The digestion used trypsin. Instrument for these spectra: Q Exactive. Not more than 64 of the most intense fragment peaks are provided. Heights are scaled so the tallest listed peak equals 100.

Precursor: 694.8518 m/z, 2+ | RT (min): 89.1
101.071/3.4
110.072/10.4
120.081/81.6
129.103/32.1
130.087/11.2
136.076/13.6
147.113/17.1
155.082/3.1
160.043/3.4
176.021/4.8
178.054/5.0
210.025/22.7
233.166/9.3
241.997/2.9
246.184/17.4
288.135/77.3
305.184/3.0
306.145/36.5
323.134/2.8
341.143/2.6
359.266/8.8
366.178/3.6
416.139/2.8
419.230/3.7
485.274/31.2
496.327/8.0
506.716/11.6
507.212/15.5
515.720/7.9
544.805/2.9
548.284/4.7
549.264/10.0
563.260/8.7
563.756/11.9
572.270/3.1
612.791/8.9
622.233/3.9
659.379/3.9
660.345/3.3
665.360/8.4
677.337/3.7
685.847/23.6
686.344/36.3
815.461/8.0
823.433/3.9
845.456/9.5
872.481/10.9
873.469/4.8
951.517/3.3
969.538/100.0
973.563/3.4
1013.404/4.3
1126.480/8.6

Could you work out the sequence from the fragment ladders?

The 2+ precursor at m/z 694.8518 corresponds to a neutral mass of 1387.689 Da.

For the y series, read from the C-terminus and start from water plus a proton (19.018):
y1 147.113: +128.095 = K
y2 246.184: +99.071 = V
y3 359.266: +113.082 = L/I
y4 496.327: +137.061 = H
y5 659.379: +163.052 = Y
y6 845.456: +186.077 = W
y7 973.563: +128.107 = K
Difference between MH+ and the last y ion: 415.13 = residues left unassigned

Partial sequence: <415.13>KWYHLVK. Any L could be I.

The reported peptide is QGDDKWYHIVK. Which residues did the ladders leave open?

415.13: QGDD, 415.134 by calculation
Whole peptide: calculated 1387.688 Da, measured 1387.689.

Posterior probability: 0.99
Annotated peaks: 101.071 is a1 | 110.072 is imm(H) | 129.103 is y1-H2O | 130.087 is y1-NH3 | 136.076 is imm(Y) | 147.113 is y1 | 246.184 is y2 | 359.266 is y3 | 416.139 is b4 | 496.327 is y4 | 506.716 is b8-H2O^2 | 507.212 is b8-NH3^2 | 515.720 is b8^2 | 544.805 is y8^2 | 563.260 is b9-H2O^2 | 563.756 is b9-NH3^2 | 572.270 is b9^2 | 612.791 is b10-H2O^2 | 659.379 is y5 | 685.847 is precursor-H2O^2 | 686.344 is precursor-NH3^2 | 845.456 is y6 | 973.563 is y7 | 1013.404 is b8-NH3 | 1126.480 is b9-NH3